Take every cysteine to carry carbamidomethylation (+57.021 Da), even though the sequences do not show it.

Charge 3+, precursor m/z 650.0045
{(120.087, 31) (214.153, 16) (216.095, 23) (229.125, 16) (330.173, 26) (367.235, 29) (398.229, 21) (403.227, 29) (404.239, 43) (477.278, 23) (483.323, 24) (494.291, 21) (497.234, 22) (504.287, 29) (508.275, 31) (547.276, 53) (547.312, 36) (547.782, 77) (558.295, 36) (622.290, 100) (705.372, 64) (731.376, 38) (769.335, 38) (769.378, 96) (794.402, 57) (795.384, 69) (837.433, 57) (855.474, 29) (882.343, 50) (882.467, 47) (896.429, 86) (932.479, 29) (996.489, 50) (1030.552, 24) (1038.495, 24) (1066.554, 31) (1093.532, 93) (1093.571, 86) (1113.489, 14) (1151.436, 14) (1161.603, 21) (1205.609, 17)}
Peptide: QIGLVSQEPNLFNM(+15.99)SVR 0.90
Molecular formula: C84H138N24O27S; Calculated mass: 1946.9884 Da; Error: +1.7 ppm; Intensity explained: 39%; Cleavages seen: 5 of 16; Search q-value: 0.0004; Protein: ATP binding cassette subfamily B MDR TAP (D915_007681, A0A4E0R4E4); Organism: Fasciola hepatica; Order not shown by the fragments: Q1-E8, N13-R17
Peaks accounted for: 622.290 is y5 | 769.378 is y6 | 1093.532 is y9 | 705.372 is y6-CH4SO | 837.433 is b8-H2O | 547.276 is y9 2+ | 996.489 is y8 | 882.467 is y7 | 1066.554 is b10 | 855.474 is b8 | 494.291 is b5-NH3 | 1161.603 is b11-H2O | 214.153 is a2

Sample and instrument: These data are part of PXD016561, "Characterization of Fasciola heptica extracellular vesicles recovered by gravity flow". The sample under study is from Fasciola hepatica. Recorded for this sample: material: extracellular vesicles from excretory-secretory products; time: adult stage, 5 h culture; extract: gravity flow dialysis isolation. Cleavage enzyme: trypsin.